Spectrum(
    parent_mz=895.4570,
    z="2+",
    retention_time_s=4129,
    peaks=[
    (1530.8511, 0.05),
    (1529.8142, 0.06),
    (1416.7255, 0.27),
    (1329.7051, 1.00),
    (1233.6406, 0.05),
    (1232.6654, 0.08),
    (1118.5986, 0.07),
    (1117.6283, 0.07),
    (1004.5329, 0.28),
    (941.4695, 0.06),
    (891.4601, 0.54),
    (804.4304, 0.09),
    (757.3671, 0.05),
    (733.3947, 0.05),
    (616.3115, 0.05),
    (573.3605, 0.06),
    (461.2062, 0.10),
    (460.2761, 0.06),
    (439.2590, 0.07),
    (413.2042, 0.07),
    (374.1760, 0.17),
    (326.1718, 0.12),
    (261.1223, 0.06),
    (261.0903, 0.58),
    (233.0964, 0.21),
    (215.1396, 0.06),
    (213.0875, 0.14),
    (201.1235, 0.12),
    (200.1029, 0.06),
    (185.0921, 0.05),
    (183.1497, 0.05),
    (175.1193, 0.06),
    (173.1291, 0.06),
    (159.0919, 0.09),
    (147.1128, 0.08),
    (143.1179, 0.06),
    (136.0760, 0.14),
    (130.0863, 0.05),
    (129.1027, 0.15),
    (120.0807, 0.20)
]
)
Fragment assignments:
y1 +K	147.1128
y4 +ALE	460.2761
y5 +L	573.3605
y6 +C[+57.0215]	733.3947
y7 +A	804.4304
y8 +S	891.4601
y9 +I	1004.5329
y10 +L	1117.6283
y11 +D	1232.6654
y12 +P	1329.7051
y13 +S	1416.7255
y14 +L	1529.8142
b2 +ME	261.0903
b3 +L	374.1760
b4 +S	461.2062
y1-H2O	129.1027
y1-NH3	130.0863
a2	233.0964
internal LS-CO	173.1291
internal SP	185.0921
internal LS	201.1235
internal PD	213.0875
internal PDL	326.1718
internal LSPD	413.2042
Rank 1: MELSPDLISAC[+57.0215]LALEK
How sure: 99%
Formula: C77H132N18O26S2; Mass error: -0.4 ppm; Precursor neutral mass: 1788.899 Da; Order taken from the database: M1-E2, A13-E15

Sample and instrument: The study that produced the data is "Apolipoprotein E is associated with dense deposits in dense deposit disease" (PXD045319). Sample from Homo sapiens. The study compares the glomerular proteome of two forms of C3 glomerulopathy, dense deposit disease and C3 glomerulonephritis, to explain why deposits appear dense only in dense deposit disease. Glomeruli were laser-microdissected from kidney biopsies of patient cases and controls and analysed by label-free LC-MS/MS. Conditions of this sample: material: laser-microdissected glomeruli (FFPE kidney biopsy). The digesting enzyme was trypsin.